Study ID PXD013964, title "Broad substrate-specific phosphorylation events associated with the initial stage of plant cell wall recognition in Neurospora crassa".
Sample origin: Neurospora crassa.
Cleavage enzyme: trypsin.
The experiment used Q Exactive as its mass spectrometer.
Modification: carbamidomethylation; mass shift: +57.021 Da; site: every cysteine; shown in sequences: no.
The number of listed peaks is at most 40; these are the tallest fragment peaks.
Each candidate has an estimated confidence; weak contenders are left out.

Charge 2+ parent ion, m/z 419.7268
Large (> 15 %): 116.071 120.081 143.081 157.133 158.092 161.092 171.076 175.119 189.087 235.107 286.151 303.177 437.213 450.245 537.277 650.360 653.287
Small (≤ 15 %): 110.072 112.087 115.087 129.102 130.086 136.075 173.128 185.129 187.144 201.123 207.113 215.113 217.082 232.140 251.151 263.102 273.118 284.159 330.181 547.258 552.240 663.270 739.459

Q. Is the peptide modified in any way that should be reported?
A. No.

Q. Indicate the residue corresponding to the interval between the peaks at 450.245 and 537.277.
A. It works out to 87.032, which fits serine (S) (residue mass 87.032).

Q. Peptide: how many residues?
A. It contains 8 residues.

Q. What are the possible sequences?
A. STLSFAGR
Match confidence: secure

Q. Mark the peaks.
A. 537.277 (y5); 175.119 (y1); 650.360 (y6); 450.245 (y4); 161.092 (a2); 120.081 (immonium F); 189.087 (b2); 171.076 (b2-H2O); 303.177 (y3); 158.092 (y1-NH3); 286.151 (y3-NH3); 235.107 (int SF); 207.113 (int SF-CO); 173.128 (int LS-CO); 232.140 (y2); 284.159 (b3-H2O); 215.113 (y2-NH3); 201.123 (int LS); 112.087 (immonium R-NH3)

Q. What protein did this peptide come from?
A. Mitochondrial import receptor subunit tom22 (tom22, Q07335), residues 77 to 84.

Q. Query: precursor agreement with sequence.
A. The calculated m/z is 419.7245, so the error is +5.5 ppm.

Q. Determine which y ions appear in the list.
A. y1, y2, y3, y4, y5 and y6.

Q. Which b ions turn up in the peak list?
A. b2.